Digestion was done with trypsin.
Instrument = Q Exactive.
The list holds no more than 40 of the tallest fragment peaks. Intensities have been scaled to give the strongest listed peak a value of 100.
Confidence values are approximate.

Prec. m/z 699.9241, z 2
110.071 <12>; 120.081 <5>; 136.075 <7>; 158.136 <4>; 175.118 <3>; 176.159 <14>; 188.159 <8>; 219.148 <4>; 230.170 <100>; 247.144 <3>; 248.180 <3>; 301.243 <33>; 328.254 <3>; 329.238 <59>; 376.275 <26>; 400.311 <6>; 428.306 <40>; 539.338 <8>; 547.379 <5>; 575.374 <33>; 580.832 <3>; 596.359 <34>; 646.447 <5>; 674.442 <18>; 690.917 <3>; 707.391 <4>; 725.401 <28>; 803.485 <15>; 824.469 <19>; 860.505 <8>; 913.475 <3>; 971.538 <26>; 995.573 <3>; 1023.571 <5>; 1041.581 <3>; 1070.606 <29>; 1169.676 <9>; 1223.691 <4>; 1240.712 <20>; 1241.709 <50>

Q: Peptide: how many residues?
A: Residues: 8.

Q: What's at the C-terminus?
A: K = lysine.

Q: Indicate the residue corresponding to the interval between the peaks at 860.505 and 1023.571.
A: Delta = 163.066; match: tyrosine (Y) (residue mass 163.063).

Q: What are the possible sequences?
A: [TMT6plex]-VVFVEGYK[TMT6plex] (0.99)

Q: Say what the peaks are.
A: y1 at 376.275; y2 at 539.338; y3 at 596.359; y4 at 725.401; y5 at 824.469; y6 at 971.538; y7 at 1070.606; b1 at 329.238; b2 at 428.306; b3 at 575.374; b4 at 674.442; b5 at 803.485; b6 at 860.505; b7 at 1023.571; y4-H2O at 707.391; a1 at 301.243; a2 at 400.311; a3 at 547.379; a4 at 646.447; a7 at 995.573; precursor-H2O 2+ at 690.917; internal VF-CO at 219.148; internal VF at 247.144; imm. F at 120.081; imm. Y at 136.075; whole tag at 230.170

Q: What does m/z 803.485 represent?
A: m/z 803.485 is labelled b5, which refers to the first 5 residues (VVFVE), charge 1+.

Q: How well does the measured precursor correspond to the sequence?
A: Calculation gives m/z 699.9235, hence an error of +0.9 ppm.

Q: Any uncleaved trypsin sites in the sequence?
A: None were missed.

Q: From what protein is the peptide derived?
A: Arginine--tRNA ligase, cytoplasmic (NEMVEDRAFT_v1g229489, A7S644), residues 291 to 298; number of other genes with the same peptide: 1.